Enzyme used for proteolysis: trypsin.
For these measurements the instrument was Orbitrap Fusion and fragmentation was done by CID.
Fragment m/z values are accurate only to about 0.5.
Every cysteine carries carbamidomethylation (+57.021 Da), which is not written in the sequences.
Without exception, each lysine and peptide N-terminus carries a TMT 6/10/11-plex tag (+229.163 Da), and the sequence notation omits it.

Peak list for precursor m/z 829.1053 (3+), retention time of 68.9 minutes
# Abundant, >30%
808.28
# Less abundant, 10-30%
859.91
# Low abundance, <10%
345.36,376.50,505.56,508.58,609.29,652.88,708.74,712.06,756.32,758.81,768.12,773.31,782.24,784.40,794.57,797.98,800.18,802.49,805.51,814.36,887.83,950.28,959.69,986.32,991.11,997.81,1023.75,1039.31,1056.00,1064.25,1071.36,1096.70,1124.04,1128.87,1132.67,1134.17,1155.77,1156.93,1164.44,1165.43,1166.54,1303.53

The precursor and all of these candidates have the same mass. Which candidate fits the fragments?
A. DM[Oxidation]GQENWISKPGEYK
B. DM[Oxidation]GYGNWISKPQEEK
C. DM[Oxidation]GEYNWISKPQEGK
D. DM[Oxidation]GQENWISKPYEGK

DM[Oxidation]GYGNWISKPQEEK, labeled B. Counting the matched b and y ions gives 5 for A, 15 for B, 5 for C and 5 for D.

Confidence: 99%
Ion assignments: 1164.44 = b8-H2O | 652.88 = y7^2 | 1071.36 = y14^2 | 991.11 = b13^2 | 997.81 = y13^2